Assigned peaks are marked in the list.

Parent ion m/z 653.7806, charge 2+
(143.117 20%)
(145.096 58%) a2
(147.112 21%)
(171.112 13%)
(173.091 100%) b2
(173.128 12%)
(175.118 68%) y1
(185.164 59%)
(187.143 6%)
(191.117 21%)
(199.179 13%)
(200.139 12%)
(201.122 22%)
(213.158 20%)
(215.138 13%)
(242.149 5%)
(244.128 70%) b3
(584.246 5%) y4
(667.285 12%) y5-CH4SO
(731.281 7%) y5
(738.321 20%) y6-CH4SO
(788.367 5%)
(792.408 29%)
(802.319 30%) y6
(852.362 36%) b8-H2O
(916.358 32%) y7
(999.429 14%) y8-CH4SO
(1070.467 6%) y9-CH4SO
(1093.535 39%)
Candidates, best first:
1. TAAFNAM(+15.99)FM(+15.99)DR (99%)
PTMs: oxidation on M7 and oxidation on M9
Calculated monoisotopic mass: 1305.5482 Da
Precursor mass error: -1.2 ppm
Intensity explained: 60%
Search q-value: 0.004
Neutral mass: 1305.547 Da

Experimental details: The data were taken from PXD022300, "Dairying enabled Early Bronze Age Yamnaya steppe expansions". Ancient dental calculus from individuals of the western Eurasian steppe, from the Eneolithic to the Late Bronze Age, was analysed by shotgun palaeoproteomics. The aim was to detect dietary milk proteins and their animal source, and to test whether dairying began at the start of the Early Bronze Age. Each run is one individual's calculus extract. The enzyme used for digestion was trypsin. The instrument used was Q Exactive HF.